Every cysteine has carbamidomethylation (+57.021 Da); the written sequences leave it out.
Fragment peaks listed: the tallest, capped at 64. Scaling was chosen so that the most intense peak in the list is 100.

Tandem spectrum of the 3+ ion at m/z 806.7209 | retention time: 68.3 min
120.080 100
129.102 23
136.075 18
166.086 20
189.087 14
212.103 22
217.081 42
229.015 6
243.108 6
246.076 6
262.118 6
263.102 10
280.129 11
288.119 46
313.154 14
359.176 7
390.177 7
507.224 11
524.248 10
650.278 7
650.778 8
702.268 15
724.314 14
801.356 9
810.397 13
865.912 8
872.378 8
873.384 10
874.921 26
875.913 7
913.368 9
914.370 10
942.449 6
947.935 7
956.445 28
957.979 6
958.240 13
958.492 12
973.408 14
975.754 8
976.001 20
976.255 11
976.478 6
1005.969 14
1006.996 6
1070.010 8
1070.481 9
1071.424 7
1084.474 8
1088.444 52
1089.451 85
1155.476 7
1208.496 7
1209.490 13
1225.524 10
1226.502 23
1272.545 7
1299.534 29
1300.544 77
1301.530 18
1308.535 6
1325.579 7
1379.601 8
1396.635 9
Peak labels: {"F immonium": 120.080, "Y immonium": 136.075, "y1": 166.086, "y2-H2O": 262.118, "y2-NH3": 263.102, "y2": 280.129, "y3-H2O": 390.177, "b14^2": 810.397, "b15-H2O^2": 865.912, "b15^2": 874.921, "b16-NH3^2": 947.935, "b16^2": 956.445, "b18^2": 1070.010}
Best candidate: KLGKADETKDEQFEEYVQNF
Certainty: 0.90
Other contenders: none
Modifications: none; Theoretical neutral mass: 2417.1387 Da; Precursor error: +0.9 ppm; Backbone bonds with an ion: 5 of 19; Source protein: Amphiphysin (AMPH, P49418); Taxon: Homo sapiens

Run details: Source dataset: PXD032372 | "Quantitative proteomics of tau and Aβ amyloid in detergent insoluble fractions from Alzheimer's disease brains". The sample was sourced from Homo sapiens. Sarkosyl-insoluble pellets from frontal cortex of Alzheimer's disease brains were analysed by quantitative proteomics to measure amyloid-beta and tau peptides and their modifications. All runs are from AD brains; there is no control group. Proteolysis: Lys-N. MS2 spectra: HCD, acquired on Orbitrap Eclipse.